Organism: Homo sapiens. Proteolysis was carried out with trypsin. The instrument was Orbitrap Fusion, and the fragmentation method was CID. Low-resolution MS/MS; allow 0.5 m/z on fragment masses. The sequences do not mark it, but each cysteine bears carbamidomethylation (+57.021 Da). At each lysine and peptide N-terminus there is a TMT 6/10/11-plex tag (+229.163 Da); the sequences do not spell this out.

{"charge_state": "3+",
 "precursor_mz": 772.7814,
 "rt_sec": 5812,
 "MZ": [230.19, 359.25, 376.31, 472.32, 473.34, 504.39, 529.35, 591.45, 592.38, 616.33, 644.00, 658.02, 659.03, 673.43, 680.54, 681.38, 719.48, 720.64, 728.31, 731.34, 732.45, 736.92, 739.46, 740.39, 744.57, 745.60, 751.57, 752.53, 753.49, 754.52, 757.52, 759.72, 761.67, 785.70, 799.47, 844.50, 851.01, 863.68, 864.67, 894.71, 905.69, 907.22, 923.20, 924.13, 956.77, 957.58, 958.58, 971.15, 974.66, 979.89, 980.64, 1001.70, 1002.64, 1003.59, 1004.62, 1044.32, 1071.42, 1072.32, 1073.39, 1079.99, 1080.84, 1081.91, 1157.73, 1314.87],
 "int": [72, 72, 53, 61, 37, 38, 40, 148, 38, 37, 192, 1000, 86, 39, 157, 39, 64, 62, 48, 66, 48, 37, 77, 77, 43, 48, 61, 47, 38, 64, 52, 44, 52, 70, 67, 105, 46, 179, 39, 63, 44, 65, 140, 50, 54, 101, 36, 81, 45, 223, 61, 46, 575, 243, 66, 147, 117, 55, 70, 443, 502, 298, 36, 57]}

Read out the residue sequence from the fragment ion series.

The precursor m/z of 772.7814 at charge 3+ translates to a neutral mass of 2315.322 Da.

Take water plus a proton (19.018) as the start and read the y series from the C-terminus:
y1 376.31: +357.29 = K(+229.16)
y2 504.39: +128.08 = Q
y3 591.45: +87.06 = S
y4 719.48: +128.03 = Q
y5 905.69: +186.21 = W
y6 1002.64: +96.95 = P
Remainder from the last y ion to MH+: 1313.69 = an unassigned stretch

b series | from N-terminus | start H+ (1.007):
b1 359.25: +358.24 = E with the terminal +229.16
b2 472.32: +113.07 = L/I
b3 529.35: +57.03 = G
b4 616.33: +86.98 = S
b5 673.43: +57.10 = G
b7 844.50: +171.07 = tentatively G + N, order unknown
b8 957.58: +113.08 = L/I
b9 1314.87: +357.29 = K(+229.16)

Sequence with mass gaps: ELGSG<gap 171.07>LKPWQSQK. Leu and Ile weigh the same, so both are written L.

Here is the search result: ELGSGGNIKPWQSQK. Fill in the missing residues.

- GN: calculated 171.064, observed 171.07
The whole peptide comes to 2315.321 Da, against 2315.322 measured.

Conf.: almost certain, 99%
Interpreted peaks:
y1 376.31
y2 504.39
y3 591.45
y4 719.48
y5 905.69
y6 1002.64
y7++ 680.54
y8++ 736.92
y11++ 851.01
y12++ 894.71
y13++ 923.20
y14++ 979.89
b1 359.25
b2 472.32
b3 529.35
b4 616.33
b5 673.43
b7 844.50
b8 957.58
b9 1314.87
b9++ 658.02
b11++ 799.47
b12++ 863.68
b13++ 907.22
y3 isotope 592.38
b8 isotope 958.58
y6 isotope 1003.59